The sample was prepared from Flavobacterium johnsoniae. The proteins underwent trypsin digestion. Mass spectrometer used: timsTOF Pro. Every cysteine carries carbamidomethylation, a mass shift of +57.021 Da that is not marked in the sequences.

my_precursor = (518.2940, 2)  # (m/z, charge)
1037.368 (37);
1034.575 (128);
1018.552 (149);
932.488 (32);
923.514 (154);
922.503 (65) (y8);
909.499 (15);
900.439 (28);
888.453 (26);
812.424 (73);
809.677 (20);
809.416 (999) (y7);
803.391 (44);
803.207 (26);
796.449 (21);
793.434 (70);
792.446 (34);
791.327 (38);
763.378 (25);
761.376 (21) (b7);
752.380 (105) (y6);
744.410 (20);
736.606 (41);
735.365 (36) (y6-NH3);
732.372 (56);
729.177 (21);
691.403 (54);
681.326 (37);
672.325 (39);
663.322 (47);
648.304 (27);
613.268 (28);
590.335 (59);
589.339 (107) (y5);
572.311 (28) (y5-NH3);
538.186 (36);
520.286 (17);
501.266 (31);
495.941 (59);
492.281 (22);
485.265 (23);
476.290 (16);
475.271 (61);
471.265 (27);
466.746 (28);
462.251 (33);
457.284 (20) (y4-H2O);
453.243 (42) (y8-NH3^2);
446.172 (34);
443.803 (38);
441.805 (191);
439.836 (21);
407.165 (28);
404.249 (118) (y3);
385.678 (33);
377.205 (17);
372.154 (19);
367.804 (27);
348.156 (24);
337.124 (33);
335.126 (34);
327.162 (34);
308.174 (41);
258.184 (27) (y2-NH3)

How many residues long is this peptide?
9 residues long.

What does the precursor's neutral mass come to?
1034.573 Da, the result of (m/z minus 1.00728) times 2.

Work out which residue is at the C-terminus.
K, lysine.

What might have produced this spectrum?
  ILGYNAEKK - 0.99